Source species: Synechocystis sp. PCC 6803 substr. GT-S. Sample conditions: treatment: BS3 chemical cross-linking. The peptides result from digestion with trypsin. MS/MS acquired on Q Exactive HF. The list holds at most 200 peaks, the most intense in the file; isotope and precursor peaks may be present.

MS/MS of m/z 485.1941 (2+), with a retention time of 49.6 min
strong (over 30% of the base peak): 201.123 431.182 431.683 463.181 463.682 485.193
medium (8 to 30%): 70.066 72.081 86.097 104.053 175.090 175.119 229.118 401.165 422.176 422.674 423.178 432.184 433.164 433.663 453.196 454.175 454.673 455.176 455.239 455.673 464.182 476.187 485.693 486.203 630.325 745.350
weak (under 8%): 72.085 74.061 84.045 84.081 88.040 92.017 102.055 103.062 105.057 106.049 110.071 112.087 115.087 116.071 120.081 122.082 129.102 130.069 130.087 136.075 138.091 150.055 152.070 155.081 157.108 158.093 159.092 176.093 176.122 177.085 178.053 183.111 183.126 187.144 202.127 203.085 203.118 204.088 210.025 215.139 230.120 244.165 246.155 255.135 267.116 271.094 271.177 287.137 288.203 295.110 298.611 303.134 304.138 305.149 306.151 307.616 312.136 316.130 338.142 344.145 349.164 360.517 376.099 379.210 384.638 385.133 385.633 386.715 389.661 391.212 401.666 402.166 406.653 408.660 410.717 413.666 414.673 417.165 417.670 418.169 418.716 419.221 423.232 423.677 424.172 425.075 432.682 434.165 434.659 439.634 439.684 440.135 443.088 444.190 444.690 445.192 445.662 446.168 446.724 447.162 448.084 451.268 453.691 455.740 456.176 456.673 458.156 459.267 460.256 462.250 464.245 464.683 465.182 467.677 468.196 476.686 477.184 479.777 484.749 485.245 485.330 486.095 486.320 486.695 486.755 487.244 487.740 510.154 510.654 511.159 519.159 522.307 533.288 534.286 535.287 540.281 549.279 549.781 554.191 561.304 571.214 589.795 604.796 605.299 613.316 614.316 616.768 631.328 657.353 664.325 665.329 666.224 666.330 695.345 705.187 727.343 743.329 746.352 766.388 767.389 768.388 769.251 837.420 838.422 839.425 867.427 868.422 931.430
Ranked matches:
1. M[Oxidation]FDVFTR + a calcium ion in place of two protons (+37.947 Da) (site open), speculative
Measured neutral mass: 968.374 Da
Fragment assignments: 72.081 [Imm-V] | 74.061 [Imm-T] | 104.053 [Imm-M] | 105.057 [Imm-M M+1] | 112.087 [Imm-R-17] | 120.081 [Imm-F] | 157.108 [y1-18] | 158.093 [y1-17] | 175.119 [y1] | 176.122 [y1 M+1] | 267.116 [a2] | 295.110 [b2] | 338.142 [y5^2] | 423.232 [y3] | 448.084 [b3] | 453.196 [precursor-64^2] | 476.187 [precursor-18^2] | 476.686 [precursor-18^2 M+1] | 477.184 [precursor-18^2 M+2] | 485.193 [precursor^2] | 485.693 [precursor^2 M+1] | 522.307 [y4]